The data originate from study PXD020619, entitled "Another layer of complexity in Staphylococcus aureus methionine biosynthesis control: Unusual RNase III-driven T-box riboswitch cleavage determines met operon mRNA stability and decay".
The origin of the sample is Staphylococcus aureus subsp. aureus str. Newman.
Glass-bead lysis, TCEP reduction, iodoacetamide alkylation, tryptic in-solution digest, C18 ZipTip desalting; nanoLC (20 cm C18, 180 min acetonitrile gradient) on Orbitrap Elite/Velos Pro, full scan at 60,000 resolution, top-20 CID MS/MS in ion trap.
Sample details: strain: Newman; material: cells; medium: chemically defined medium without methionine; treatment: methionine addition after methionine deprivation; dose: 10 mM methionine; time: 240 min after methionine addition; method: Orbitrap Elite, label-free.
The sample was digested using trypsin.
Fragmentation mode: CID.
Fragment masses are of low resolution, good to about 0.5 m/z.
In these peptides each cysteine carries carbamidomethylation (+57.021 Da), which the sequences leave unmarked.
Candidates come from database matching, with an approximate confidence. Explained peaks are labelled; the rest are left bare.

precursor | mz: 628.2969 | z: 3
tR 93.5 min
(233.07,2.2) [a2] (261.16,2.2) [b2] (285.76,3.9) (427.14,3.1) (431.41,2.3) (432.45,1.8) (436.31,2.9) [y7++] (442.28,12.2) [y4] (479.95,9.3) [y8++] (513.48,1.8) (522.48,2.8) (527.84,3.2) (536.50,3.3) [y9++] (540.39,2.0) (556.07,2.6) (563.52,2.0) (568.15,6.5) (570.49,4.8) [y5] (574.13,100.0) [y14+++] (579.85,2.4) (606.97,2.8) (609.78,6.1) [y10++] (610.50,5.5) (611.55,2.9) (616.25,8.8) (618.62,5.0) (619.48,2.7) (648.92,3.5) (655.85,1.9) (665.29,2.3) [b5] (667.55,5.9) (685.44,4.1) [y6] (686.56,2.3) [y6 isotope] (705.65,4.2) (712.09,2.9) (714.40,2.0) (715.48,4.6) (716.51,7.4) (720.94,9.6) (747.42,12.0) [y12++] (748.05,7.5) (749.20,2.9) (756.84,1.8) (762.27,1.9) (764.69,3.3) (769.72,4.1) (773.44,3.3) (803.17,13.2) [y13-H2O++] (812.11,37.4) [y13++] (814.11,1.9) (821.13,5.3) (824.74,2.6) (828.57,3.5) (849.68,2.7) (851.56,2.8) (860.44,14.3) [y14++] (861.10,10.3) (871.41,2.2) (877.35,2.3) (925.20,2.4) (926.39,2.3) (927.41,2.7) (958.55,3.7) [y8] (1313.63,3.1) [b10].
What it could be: {"YPECDFISWDKPIGR": "near certain"}
Mods: only the fixed ones; Molecular formula: C86H123N21O25S; Theoretical neutral mass: 1881.8720 Da; Error: -1.6 ppm; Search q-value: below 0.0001